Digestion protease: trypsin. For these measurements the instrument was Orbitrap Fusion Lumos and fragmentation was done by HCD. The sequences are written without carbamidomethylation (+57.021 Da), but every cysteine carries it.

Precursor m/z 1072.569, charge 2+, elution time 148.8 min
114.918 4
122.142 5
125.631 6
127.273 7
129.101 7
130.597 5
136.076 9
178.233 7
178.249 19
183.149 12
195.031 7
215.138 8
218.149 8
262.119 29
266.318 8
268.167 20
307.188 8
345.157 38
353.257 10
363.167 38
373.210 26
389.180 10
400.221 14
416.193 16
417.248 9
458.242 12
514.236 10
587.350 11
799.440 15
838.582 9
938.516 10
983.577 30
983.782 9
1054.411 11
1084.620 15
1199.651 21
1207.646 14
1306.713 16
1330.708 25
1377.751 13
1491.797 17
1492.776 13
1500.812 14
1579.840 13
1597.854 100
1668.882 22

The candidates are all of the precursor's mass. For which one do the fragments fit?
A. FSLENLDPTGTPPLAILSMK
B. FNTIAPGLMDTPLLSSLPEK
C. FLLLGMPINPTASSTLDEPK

It's B: FNTIAPGLMDTPLLSSLPEK. Number of matched b and y ions: 0 for A, 11 for B and 1 for C.

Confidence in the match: very strong, 99%
Interpreted peaks: 129.10 (y1-H2O), 215.14 (internal-TI), 262.12 (b2), 268.17 (internal-PGL), 345.16 (b3-H2O), 363.17 (b3), 373.21 (y3), 400.22 (internal-NTIA), 458.24 (b4-H2O), 514.24 (internal-PGLMD), 799.44 (y15(2+)), 983.58 (y9), 1084.62 (y10), 1199.65 (y11), 1330.71 (y12), 1500.81 (y14), 1579.84 (y15-H2O), 1597.85 (y15), 1668.88 (y16)